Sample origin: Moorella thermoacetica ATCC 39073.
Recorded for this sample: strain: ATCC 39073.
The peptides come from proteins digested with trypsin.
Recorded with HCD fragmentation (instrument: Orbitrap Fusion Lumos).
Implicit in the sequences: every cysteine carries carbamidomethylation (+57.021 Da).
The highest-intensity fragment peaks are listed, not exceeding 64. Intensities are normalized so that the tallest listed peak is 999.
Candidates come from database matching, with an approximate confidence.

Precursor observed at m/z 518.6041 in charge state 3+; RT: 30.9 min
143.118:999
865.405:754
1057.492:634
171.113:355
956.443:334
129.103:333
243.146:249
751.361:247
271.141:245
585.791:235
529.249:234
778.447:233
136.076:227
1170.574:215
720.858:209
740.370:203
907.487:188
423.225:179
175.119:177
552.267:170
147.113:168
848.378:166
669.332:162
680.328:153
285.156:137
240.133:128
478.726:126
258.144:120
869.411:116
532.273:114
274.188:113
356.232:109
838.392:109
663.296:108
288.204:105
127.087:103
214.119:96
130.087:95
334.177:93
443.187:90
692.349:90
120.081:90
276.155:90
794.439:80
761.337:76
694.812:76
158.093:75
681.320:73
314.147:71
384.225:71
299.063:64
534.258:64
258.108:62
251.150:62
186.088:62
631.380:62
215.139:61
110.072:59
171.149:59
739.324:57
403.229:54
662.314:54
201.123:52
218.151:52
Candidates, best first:
  IGGGVITSEAHEEVR | 0.99
Theoretical neutral mass: 1552.7845 Da; Precursor mass error: +3.8 ppm; Bonds covered: 13 of 14; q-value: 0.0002; Precursor neutral mass: 1552.790 Da; Stretches of unproven order: none
Ions assigned:
143.118:999 (a_2)
865.405:754 (?)
1057.492:634 (y_9)
171.113:355 (b_2)
956.443:334 (y_8)
129.103:333 (?)
243.146:249 (?)
751.361:247 (?)
271.141:245 (int GGGV)
585.791:235 (y_10(2+))
529.249:234 (y_9(2+))
778.447:233 (?)
136.076:227 (?)
1170.574:215 (y_10)
720.858:209 (y_14(2+))
740.370:203 (y_6)
907.487:188 (?)
423.225:179 (?)
175.119:177 (y_1)
552.267:170 (?)
147.113:168 (?)
848.378:166 (?)
669.332:162 (y_5)
680.328:153 (?)
285.156:137 (b_4)
240.133:128 (?)
478.726:126 (y_8(2+))
258.144:120 (?)
869.411:116 (y_7)
532.273:114 (y_4)
274.188:113 (y_2)
356.232:109 (a_5)
838.392:109 (?)
663.296:108 (?)
288.204:105 (?)
127.087:103 (?)
214.119:96 (int GGV)
130.087:95 (?)
334.177:93 (?)
443.187:90 (?)
692.349:90 (y_13(2+))
120.081:90 (?)
276.155:90 (?)
794.439:80 (?)
761.337:76 (?)
694.812:76 (?)
158.093:75 (y_1-17)
681.320:73 (?)
314.147:71 (?)
384.225:71 (b_5)
299.063:64 (?)
534.258:64 (?)
258.108:62 (?)
251.150:62 (?)
186.088:62 (?)
631.380:62 (?)
215.139:61 (int IT)
110.072:59 (H immonium)
171.149:59 (?)
739.324:57 (?)
403.229:54 (y_3)
662.314:54 (?)
201.123:52 (?)
218.151:52 (?)